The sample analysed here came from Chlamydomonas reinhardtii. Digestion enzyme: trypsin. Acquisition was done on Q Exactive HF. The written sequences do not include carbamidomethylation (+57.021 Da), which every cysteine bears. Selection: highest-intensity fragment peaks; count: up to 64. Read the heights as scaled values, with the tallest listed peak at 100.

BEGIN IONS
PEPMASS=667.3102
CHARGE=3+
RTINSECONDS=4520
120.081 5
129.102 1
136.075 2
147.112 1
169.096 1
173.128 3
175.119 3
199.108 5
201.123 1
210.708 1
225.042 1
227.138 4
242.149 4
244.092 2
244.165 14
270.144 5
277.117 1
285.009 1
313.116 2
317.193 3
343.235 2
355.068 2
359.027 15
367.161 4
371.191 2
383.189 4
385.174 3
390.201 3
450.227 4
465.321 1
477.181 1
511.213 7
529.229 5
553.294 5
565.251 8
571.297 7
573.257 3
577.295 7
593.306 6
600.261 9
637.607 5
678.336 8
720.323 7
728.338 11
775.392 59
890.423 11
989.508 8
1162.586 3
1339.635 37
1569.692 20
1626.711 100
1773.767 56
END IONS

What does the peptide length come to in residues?
17 residues long.

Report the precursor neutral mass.
Evaluating 3 × (m/z − 1.00728) gives 1998.909 Da.

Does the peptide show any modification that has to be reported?
Yes: acetylation on the N-terminus.

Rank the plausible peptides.
#1 [Acetyl]-ALFGDDADREQFFEAAR (confident, 99%)

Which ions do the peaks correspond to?
y14	1626.711
y15	1773.767
y11	1339.635
y13	1569.692
y9 2+	577.295
y5	593.306
imm F	120.081
b2	227.138
y3	317.193
y1	175.119
internal FE	277.117

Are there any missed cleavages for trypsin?
1, located after R9.

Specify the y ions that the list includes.
y1, y3, y5, y9, y11, y13, y14 and y15.